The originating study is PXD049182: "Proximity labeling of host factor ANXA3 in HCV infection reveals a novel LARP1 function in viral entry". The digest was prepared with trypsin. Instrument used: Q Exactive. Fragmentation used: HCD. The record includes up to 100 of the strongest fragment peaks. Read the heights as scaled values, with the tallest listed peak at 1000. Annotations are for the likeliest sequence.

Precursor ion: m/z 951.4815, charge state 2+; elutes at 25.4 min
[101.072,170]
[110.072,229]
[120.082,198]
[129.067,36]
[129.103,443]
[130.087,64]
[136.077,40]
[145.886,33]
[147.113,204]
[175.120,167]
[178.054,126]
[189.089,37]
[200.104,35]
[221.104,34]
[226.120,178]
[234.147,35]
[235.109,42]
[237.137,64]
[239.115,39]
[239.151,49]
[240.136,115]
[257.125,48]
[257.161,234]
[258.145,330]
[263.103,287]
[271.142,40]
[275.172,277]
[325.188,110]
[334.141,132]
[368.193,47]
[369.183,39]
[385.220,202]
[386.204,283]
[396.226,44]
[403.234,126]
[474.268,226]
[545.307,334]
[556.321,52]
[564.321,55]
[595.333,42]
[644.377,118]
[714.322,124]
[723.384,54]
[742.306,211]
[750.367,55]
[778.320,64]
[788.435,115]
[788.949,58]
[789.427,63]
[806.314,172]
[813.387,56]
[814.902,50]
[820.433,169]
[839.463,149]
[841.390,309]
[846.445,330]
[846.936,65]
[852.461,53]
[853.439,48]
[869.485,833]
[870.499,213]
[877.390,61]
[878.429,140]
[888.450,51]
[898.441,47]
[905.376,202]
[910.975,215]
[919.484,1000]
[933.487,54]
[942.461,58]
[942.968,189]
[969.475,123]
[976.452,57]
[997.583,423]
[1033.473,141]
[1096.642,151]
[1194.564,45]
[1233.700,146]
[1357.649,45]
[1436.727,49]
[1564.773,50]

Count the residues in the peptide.
It has 17 residues.

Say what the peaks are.
y1 (147.11) | y2 (275.17) | y3 (403.23) | y4 (474.27) | y5 (545.31) | y6 (644.38) | y8 (869.49) | y9 (997.58) | y10 (1096.64) | y11 (1233.70) | y15++ (820.43) | b2 (263.10) | b3 (334.14) | b7 (806.31) | b8 (905.38) | b9 (1033.47) | b12 (1357.65) | b14++ (750.37) | b16++ (878.43) | y1-H2O (129.10) | y1-NH3 (130.09) | y2-H2O (257.16) | y2-NH3 (258.15) | y3-H2O (385.22) | y3-NH3 (386.20) | y8-NH3 (852.46) | y15-CH4SO++ (788.44) | b8-CH4SO (841.39) | b9-CH4SO (969.48) | a2 (235.11) | a7 (778.32) | a8 (877.39) | p-CH4SO++ (919.48) | p-H2O++ (942.46) | p-NH3++ (942.97) | internal TS (189.09) | internal AQ (200.10) | internal PQ (226.12) | internal HV (237.14) | internal QQ (257.13) | internal AAQ (271.14) | internal PQV (325.19) | internal PQVA (396.23) | immonium Q (101.07) | immonium H (110.07) | immonium F (120.08)

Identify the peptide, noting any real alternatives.
FDATSM[Oxidation]HVKPQVAAQQK, probability 99%

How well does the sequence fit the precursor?
The expected m/z is 951.4805, making the error +1.0 ppm.

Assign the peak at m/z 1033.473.
You are looking at b9 at m/z 1033.473, which corresponds to the first 9 residues (FDATSMHVK), charge 1+.

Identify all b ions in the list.
b2, b3, b7, b8, b9, b12, b14 and b16.